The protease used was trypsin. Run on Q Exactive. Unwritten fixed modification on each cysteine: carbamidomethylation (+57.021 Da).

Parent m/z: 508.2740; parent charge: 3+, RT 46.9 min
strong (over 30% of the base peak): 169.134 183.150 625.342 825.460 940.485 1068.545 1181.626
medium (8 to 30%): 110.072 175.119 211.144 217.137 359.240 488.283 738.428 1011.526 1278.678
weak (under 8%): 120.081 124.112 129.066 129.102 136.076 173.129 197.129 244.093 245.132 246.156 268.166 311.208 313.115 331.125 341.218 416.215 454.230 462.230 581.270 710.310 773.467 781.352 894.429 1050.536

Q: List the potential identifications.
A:
1. IMPLGADSIHEAIR	firm, 99%

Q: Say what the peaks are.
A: imm H (110.072) | int GA (129.066) | y(1) (175.119) | int PL-CO (183.150) | int PL (211.144) | a(2) (217.137) | int GAD (244.093) | b(2) (245.132) | int PLG (268.166) | int GADS (331.125) | y(3) (359.240) | int PLGAD (454.230) | y(8)-NH3^2 (462.230) | y(4) (488.283) | y(5) (625.342) | y(6) (738.428) | y(7) (825.460) | y(8) (940.485) | y(9) (1011.526) | y(10)-H2O (1050.536) | y(10) (1068.545) | y(11) (1181.626) | y(12) (1278.678)